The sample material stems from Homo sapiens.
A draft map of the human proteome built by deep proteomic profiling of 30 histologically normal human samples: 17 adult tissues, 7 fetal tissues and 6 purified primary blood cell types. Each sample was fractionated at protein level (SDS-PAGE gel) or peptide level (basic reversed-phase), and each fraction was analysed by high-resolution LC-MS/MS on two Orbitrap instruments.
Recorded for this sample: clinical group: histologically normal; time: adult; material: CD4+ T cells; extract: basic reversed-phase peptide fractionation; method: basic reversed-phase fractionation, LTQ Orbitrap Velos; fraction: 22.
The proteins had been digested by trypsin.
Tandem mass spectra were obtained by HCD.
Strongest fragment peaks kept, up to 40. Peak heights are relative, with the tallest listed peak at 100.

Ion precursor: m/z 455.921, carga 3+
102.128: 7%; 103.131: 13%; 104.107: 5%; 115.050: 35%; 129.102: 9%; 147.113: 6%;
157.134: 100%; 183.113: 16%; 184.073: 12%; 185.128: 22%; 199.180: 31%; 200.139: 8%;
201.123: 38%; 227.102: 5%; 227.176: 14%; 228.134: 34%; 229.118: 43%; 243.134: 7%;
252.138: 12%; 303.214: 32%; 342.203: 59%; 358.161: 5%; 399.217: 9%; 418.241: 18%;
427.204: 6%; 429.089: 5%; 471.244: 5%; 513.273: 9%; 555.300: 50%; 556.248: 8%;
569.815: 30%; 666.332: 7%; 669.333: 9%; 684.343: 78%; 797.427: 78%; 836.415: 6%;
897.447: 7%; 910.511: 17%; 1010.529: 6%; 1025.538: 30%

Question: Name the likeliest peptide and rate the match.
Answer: (carb)-AILDILEHDRK (99%)

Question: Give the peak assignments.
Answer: 684.343 [y5] | 797.427 [y6] | 342.203 [int(ILD)] | 555.300 [y4] | 229.118 [int(LD)] | 201.123 [int(LD-CO)] | 115.050 [b1] | 228.134 [b2] | 303.214 [y2] | 199.180 [int(IL-CO)] | 1025.538 [y8] | 569.815 [y9 2+] | 418.241 [y3] | 910.511 [y7] | 227.176 [int(IL)] | 129.102 [y1-H2O] | 513.273 [y8 2+] | 399.217 [y6 2+] | 200.139 [a2] | 666.332 [y5-H2O] | 243.134 [int(LE)] | 147.113 [y1] | 471.244 [int(DILE)]

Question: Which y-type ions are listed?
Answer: y1, y2, y3, y4, y5, y6, y7, y8 and y9.

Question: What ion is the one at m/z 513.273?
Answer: Ion y8 2+ is the peak at m/z 513.273: the last 8 residues (DILEHDRK), charge 2+.